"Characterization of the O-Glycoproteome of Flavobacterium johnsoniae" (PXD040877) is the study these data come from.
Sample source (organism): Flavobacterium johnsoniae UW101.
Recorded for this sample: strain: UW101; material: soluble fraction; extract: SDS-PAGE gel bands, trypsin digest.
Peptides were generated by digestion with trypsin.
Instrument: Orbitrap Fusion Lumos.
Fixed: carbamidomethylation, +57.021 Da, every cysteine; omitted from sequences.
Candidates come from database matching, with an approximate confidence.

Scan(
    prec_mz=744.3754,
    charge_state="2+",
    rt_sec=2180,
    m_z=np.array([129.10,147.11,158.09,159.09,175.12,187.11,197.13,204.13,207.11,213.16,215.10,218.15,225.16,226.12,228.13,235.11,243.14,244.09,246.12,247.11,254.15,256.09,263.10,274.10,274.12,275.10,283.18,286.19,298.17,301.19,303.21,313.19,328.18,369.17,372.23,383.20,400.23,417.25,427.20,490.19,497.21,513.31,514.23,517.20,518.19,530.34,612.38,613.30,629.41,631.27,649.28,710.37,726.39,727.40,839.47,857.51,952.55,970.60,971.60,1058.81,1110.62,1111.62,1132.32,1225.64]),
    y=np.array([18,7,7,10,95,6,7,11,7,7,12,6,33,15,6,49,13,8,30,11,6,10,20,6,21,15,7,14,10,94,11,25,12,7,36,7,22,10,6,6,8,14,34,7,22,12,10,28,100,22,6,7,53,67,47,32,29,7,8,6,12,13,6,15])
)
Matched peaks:
- y(1), 175.12
- y(3), 427.20
- y(4), 514.23
- y(5), 613.30
- y(6), 726.39
- y(7), 839.47
- y(8), 952.55
- y(10), 1110.62
- y(11), 1225.64
- b(2), 263.10
- b(6), 649.28
- y(1)-NH3, 158.09
- y(4)-NH3, 497.21
- b(5)-H2O, 518.19
- b(6)-H2O, 631.27
- a(2), 235.11
- int. DGT-H2O, 256.09
- int. DGT, 274.10
- y(10) isotope, 1111.62
Candidates, best first:
* DFDGTLILVSHDR (0.99)
PTMs: none
Elemental formula: C65H102N18O22
Monoisotopic mass: 1486.7416 Da
Precursor mass error: -3.6 ppm
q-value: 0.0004
From protein: Probable ATP-binding protein YbiT (Fjoh_0106, A5FNS7)
Position in protein: 490-502
Taxon: Flavobacterium johnsoniae